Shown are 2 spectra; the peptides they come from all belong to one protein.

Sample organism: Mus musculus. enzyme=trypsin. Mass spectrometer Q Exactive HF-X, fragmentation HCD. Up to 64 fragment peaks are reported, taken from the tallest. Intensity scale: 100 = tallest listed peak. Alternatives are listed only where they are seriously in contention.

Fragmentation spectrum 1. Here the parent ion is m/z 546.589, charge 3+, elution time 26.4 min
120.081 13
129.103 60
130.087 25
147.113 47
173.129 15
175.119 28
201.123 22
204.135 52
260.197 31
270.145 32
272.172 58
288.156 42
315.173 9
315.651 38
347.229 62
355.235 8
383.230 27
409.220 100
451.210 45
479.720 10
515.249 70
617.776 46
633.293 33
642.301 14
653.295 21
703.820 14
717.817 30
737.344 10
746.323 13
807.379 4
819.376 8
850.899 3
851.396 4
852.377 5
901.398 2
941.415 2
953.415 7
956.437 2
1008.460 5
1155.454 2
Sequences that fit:
1. RRDSDGVDGFEAEGK, probability 99%
Peak identities:
mz,ion
120.081,immonium F
129.103,y1-18
130.087,y1-17
147.113,y1
204.135,y2
315.651,b5^2
451.210,b8^2
479.720,b9^2
515.249,y5-18
617.776,b11^2
653.295,b12^2
717.817,b13^2
737.344,y7
746.323,b14^2
819.376,precursor^2
852.377,y8
941.415,b9-17
1008.460,y10

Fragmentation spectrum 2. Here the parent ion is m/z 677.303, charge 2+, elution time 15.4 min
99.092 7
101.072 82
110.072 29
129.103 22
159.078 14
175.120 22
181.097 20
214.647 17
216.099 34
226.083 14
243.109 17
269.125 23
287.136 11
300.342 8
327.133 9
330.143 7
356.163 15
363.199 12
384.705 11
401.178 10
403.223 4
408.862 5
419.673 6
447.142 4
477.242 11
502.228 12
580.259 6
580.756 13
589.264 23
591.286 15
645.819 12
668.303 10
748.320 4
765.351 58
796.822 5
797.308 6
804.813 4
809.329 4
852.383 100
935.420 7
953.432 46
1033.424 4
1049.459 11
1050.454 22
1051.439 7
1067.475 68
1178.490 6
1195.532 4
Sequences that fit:
1. ASQNTSSSNNSTR, probability 99%
Peak identities:
mz,ion
101.072,immonium Q
159.078,b2
175.120,y1
216.099,int SQ
243.109,int QN
269.125,b3-18
287.136,b3
330.143,int SQN
363.199,y3
401.178,b4
477.242,y4
502.228,b5
589.264,b6
591.286,y5
668.303,precursor-18^2
748.320,y7-17
765.351,y7
852.383,y8
935.420,y9-18
953.432,y9
1049.459,y10-18
1050.454,y10-17
1067.475,y10
1195.532,y11

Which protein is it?
Zinc finger RNA-binding protein (Zfr, O88532).

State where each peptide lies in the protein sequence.
ASQNTSSSNNSTR (364-376), RRDSDGVDGFEAEGK (1051-1065).

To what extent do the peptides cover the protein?
The covered part amounts to 28 of 1074 residues (3%).